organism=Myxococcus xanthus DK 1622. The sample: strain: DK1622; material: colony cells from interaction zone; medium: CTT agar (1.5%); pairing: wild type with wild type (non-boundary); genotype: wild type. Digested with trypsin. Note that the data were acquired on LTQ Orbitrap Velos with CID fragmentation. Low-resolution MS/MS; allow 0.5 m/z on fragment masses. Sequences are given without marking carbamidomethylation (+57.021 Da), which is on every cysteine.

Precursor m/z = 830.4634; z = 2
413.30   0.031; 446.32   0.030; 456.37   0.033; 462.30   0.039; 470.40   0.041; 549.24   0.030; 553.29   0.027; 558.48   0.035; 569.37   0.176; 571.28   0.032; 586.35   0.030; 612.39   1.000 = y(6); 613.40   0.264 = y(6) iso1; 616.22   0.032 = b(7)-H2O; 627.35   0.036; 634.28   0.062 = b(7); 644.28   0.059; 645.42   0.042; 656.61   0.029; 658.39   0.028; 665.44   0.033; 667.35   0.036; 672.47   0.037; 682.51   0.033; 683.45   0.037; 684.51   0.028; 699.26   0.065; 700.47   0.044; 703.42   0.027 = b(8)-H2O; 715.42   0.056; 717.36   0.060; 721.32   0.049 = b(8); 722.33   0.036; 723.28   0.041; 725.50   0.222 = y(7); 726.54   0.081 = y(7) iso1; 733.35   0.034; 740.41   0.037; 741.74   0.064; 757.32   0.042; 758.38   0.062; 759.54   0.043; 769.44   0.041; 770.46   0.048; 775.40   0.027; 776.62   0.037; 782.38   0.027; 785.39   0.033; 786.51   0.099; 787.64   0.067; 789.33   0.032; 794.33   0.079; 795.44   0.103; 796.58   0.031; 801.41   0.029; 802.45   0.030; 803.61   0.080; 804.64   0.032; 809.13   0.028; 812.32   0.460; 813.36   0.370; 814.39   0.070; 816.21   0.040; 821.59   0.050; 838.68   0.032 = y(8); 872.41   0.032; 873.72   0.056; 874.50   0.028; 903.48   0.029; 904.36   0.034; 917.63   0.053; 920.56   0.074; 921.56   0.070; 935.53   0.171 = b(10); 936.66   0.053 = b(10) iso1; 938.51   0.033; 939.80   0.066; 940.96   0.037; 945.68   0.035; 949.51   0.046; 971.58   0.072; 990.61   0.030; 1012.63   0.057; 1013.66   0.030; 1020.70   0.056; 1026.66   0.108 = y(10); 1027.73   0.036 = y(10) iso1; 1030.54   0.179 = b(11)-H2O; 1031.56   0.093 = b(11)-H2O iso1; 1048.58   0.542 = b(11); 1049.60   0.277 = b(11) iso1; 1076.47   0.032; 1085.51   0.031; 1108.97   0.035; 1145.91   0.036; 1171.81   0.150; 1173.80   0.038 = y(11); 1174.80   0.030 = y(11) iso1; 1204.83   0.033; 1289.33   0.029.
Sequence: GAVSGDFSTLIPGAVLR
Assignment confidence: very high
Chemical formula: C74H122N20O23 | Calculated monoisotopic mass: 1658.8992 Da | Explained intensity: 42% | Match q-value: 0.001 | Specificity: one end was not made by the enzyme | Residues the ladder does not order: G1-D6, P12-R17